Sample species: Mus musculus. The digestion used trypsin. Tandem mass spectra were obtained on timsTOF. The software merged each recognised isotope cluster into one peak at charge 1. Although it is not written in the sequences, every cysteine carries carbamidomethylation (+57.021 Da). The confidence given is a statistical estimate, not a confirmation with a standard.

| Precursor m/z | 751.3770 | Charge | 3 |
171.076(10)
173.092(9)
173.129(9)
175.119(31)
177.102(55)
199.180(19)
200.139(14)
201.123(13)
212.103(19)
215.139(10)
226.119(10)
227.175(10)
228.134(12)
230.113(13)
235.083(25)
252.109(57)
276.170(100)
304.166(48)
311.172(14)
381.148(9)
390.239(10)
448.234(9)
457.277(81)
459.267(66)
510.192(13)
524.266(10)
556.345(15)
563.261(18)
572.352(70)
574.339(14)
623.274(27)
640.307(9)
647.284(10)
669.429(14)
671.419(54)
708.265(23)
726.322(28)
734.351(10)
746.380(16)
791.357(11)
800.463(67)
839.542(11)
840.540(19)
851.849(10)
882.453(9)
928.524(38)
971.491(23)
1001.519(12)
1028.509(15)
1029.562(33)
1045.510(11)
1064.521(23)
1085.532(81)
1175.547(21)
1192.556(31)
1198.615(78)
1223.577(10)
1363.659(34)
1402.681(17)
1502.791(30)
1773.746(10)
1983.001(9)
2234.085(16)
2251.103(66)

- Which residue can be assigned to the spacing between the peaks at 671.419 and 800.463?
  Delta = 129.044; match: glutamate (E) (residue mass 129.043).

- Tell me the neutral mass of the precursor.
  It is 2251.109 Da, since (m/z − 1.00728) × 3 gives that value.

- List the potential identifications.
  NHEELKVDEETQEVLGNLR
Chance of being right: 0.99

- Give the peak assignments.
  175.119  y1
459.267  y4
572.352  y5
671.419  y6
800.463  y7
928.524  y8
1029.562  y9
1402.681  y12
252.109  b2
381.148  b3
510.192  b4
623.274  b5
791.357  b13^2+
1983.001  y17-H2O
235.083  b2-NH3
734.351  b6-NH3

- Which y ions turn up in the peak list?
  y1, y4, y5, y6, y7, y8, y9 and y12.

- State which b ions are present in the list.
  b2, b3, b4, b5 and b13.